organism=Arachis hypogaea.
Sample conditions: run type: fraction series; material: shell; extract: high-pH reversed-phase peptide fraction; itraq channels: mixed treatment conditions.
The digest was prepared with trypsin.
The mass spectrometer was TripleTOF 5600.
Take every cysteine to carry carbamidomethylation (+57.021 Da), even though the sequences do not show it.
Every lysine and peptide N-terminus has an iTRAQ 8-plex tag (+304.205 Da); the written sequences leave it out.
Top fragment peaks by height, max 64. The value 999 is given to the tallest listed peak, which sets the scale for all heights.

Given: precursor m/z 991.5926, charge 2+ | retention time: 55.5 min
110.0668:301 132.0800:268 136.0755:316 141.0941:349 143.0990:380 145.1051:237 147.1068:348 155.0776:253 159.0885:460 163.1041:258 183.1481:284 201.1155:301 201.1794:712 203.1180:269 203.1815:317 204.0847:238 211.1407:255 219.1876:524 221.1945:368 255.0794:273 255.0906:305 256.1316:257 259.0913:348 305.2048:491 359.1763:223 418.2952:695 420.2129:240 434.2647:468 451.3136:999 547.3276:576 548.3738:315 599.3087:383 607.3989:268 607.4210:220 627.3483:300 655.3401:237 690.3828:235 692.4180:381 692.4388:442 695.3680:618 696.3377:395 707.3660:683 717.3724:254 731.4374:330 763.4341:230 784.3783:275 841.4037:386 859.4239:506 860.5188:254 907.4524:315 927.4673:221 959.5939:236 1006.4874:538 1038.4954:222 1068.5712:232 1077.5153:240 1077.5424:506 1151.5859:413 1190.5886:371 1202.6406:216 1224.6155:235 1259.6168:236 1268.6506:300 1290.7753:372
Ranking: {"LELAEVFLAPSGK": "highly likely, 90%"}
Modifications: only the fixed ones | Theoretical neutral mass: 1981.1709 Da | Mass error: -0.1 ppm | Backbone bonds with an ion: 4 of 12 | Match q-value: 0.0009 | Source protein: Proteasome subunit alpha type (Ahy_B04g071125, A0A444ZK37) | Protein positions: 210-222 | Protein's organism: Arachis hypogaea | Observed mass: 1981.171 Da | Residues whose order the peaks leave open: E2-E5, V6-A9, P10-G12
Peaks accounted for:
451.3136 y1
418.2952 b1
692.4180 y4
1290.7753 b9
860.5188 b5